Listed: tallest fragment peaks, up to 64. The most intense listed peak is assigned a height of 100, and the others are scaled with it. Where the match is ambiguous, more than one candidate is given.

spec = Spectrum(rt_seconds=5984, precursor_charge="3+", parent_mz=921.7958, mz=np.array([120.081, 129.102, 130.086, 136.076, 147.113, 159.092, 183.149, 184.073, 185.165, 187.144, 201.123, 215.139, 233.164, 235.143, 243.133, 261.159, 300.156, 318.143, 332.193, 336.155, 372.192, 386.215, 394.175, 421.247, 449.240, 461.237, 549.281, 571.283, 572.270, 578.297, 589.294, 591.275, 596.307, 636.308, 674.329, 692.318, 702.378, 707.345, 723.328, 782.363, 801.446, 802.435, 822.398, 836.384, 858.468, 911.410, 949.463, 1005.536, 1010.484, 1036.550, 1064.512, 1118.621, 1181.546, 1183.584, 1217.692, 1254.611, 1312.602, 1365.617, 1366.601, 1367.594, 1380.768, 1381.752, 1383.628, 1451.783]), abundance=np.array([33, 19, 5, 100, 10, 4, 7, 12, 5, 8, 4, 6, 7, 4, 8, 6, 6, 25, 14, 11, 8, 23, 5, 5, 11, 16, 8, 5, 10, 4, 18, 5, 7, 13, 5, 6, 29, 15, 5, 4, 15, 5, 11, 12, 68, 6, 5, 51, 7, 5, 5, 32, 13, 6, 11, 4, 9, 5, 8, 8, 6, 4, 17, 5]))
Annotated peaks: 120.081: immonium F, 129.102: y1-H2O, 130.086: y1-NH3, 136.076: immonium Y, 147.113: y1, 233.164: int LF-CO, 261.159: int LF, 318.143: b3-H2O, 332.193: y3, 336.155: b3, 421.247: a4, 449.240: b4, 461.237: y4, 571.283: y5-H2O, 572.270: y5-NH3, 578.297: b5-H2O, 589.294: y5, 596.307: b5, 702.378: y6, 801.446: y7, 858.468: y8, 911.410: b8, 1005.536: y9, 1010.484: b9, 1118.621: y10, 1181.546: b11, 1217.692: y11, 1365.617: b13-H2O, 1366.601: b13-NH3, 1367.594: b13-NH3 iso1, 1383.628: b13, 1451.783: y13
Putative IDs:
  ATYLFGEEVNGMAYVLFGVIQEGQK, 99%
Precursor error: +1.1 ppm
Intensity explained: 71%
Backbone bonds with an ion: 18 of 24
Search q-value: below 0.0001
Stretches of unproven order: A1-Y3, G6-E8, N10-G11, G23-Q24

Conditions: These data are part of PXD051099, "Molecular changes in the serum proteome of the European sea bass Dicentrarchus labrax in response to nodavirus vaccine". This sample is of Dicentrarchus labrax origin. Experimental condition: material: blood serum. Proteolysis: trypsin. Instrument of acquisition: Orbitrap Exploris 480.